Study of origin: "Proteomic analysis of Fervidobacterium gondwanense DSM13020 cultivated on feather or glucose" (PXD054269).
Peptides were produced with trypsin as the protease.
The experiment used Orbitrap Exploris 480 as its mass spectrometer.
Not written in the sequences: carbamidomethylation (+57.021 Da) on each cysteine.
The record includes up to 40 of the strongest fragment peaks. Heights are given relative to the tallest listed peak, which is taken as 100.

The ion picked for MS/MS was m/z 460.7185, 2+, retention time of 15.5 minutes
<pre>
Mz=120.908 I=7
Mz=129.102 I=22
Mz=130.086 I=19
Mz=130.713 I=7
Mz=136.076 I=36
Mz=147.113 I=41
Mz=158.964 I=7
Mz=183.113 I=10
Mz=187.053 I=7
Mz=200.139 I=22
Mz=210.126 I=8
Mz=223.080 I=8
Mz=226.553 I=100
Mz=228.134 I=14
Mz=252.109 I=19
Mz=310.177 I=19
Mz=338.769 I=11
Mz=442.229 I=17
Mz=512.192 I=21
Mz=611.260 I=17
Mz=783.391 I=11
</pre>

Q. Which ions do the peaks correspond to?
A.
147.113 y1 +K
310.177 y2 +Y
252.109 b2 +HN
512.192 b4 +ME
611.260 b5 +V
129.102 y1-18
130.086 y1-17
136.076 immonium Y

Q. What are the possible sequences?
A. HNMEVYK (confidence 98%)

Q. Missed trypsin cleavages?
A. No, none.

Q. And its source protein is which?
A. Aminomethyltransferase (gcvT, A0A1M7SI14), residues 361 to 367.

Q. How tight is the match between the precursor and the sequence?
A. Against the calculated m/z of 460.7184, the error is +0.3 ppm.